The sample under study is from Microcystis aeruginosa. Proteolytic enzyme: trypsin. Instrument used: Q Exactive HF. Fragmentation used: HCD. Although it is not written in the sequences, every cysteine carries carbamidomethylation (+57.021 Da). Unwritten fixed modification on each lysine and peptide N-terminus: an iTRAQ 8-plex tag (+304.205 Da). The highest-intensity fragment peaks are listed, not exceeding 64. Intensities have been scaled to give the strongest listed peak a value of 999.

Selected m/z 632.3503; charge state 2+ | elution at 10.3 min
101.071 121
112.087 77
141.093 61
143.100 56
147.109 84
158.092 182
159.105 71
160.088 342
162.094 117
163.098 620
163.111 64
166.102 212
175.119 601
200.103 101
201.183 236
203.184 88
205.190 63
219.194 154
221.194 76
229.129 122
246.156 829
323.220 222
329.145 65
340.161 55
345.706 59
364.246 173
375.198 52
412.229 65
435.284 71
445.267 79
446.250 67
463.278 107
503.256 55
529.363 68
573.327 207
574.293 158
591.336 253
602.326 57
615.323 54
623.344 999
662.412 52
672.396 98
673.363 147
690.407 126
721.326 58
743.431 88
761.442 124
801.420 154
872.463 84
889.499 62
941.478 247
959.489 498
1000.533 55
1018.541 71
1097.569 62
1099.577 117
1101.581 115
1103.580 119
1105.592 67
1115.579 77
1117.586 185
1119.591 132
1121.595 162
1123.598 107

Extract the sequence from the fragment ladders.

The 2+ precursor ion, m/z 632.3503, has neutral mass 1262.686 Da.

y ions: C-terminus first, starting mass water plus a proton (19.018):
y1 175.119: +156.101 = R
y2 246.156: +71.037 = A
y3 375.198: +129.042 = E
y4 503.256: +128.058 = Q
y5 574.293: +71.037 = A
y6 673.363: +99.070 = V
y7 801.420: +128.057 = Q
y8 872.463: +71.043 = A
End of the y ladder to MH+: 391.23 = S with the terminal +304.21

b ions, from the N-terminus, starting at a proton (1.007):
b2 463.278: +462.271 = a gap that may be A + S, or G + T, after taking off the terminal +304.21 (this step gives no order)
b3 591.336: +128.058 = Q
b4 690.407: +99.071 = V
b5 761.442: +71.035 = A
b6 889.499: +128.057 = Q
b7 1018.541: +129.042 = E
How far from the last b ion to MH+ minus water? 227.14 = a gap that may be A + R, or L/I + N, or Q + V (this step gives no order)

Peptide: SAQVAQEAR | calculated mass: 1262.689 Da.

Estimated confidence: almost certain
Annotated peaks: 101.071 is immonium Q; 112.087 is immonium R-NH3; 158.092 is y1-NH3; 175.119 is y1; 200.103 is int AQ; 229.129 is y2-NH3; 246.156 is y2; 329.145 is int AQE; 364.246 is a1; 375.198 is y3; 435.284 is a2; 445.267 is b2-H2O; 463.278 is b2; 503.256 is y4; 573.327 is b3-H2O; 574.293 is y5; 591.336 is b3; 623.344 is parent-H2O++; 662.412 is a4; 672.396 is b4-H2O; 673.363 is y6; 690.407 is b4; 743.431 is b5-H2O; 761.442 is b5; 801.420 is y7; 872.463 is y8; 889.499 is b6; 1000.533 is b7-H2O; 1018.541 is b7